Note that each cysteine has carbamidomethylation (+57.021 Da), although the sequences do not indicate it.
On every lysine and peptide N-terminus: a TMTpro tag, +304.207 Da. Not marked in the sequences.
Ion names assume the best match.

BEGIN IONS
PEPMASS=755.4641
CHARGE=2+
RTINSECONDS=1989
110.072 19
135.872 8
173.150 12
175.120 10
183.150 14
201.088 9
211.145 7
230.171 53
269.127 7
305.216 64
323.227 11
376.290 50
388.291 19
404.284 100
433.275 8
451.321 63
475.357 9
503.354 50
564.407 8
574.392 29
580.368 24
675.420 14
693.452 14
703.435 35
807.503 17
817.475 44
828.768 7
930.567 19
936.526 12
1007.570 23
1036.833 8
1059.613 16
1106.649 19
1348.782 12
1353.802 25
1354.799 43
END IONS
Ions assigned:
| m/z | ion |
|---|---|
| 451.321 | y1 +K |
| 580.368 | y2 +E |
| 693.452 | y3 +L |
| 807.503 | y4 +N |
| 936.526 | y5 +E |
| 1007.570 | y6 +A |
| 1106.649 | y7 +V |
| 404.284 | b1 +V |
| 503.354 | b2 +V |
| 574.392 | b3 +A |
| 703.435 | b4 +E |
| 817.475 | b5 +N |
| 930.567 | b6 +L |
| 1059.613 | b7 +E |
| 376.290 | a1 |
| 475.357 | a2 |
| 201.088 | internal-AE |
| 305.216 | intact tag |
Peptide matches:
1. VVAENLEK (confidence 0.99)
Modified residues: only the fixed ones
Chemical formula: C55[13C]14H118N12[15N]4O20
Theoretical neutral mass: 1508.9059 Da
Mass error: +5.1 ppm
Intensity explained: 68%
Backbone bonds with an ion: 7 of 7
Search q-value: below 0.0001
Neutral mass: 1508.914 Da
Residues the ladder does not order: none

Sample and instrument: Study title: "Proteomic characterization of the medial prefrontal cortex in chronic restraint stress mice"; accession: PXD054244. This sample is of Mus musculus origin. Sample details: material: medial prefrontal cortex. The proteins had been digested by trypsin. MS used: Orbitrap Fusion Lumos.